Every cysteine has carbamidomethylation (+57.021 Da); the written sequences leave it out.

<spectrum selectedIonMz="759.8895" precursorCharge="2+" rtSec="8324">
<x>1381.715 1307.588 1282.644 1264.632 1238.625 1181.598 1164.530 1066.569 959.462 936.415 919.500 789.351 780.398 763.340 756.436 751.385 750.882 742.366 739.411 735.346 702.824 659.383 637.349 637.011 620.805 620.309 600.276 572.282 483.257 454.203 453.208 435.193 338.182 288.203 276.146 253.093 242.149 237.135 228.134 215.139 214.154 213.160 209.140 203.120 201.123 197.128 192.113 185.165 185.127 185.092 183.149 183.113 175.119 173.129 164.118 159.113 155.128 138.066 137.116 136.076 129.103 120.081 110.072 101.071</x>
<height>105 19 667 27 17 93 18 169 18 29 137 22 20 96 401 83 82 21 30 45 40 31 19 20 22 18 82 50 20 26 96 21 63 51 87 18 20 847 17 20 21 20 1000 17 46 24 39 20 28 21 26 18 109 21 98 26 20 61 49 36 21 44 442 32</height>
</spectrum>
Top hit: HVTDFYPGSIQVR (prob. 99%)
PTMs: none
Chemical formula: C69H103N19O20
Precursor error: +1.2 ppm
Share of listed intensity explained: 84%
Bond coverage: 8 of 12
Protein's organism: Homo sapiens
Precursor neutral mass: 1517.764 Da
Stretches of unproven order: G8-V12
Ions assigned: 209.140 is a2 | 237.135 is b2 | 1282.644 is y11 | 110.072 is Imm-H | 756.436 is y7 | 1066.569 is y9 | 919.500 is y8 | 175.119 is y1 | 1381.715 is y12 | 763.340 is b6 | 453.208 is b4 | 1181.598 is y10 | 751.385 is precursor-H2O++ 13C | 600.276 is b5 | 750.882 is precursor-H2O++ | 338.182 is b3 | 572.282 is a5 | 201.123 is internal VT | 735.346 is a6 | 120.081 is Imm-F | 136.076 is Imm-Y | 101.071 is Imm-Q | 659.383 is y6 | 739.411 is y7-NH3 | 1264.632 is y11-H2O | 214.154 is internal IQ-CO | 173.129 is internal VT-CO | 242.149 is internal IQ | 483.257 is internal PGSIQ | 183.113 is internal VT-H2O | 228.134 is internal QV

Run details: Species of origin: Homo sapiens. The sample: material: formalin-fixed paraffin-embedded tumor tissue; clinical group: diffuse large B-cell lymphoma; mixed: patient tumor and super-SILAC cell line standard; extract: tryptic peptides, strong anion exchange fractionation. Peptides were fragmented with HCD.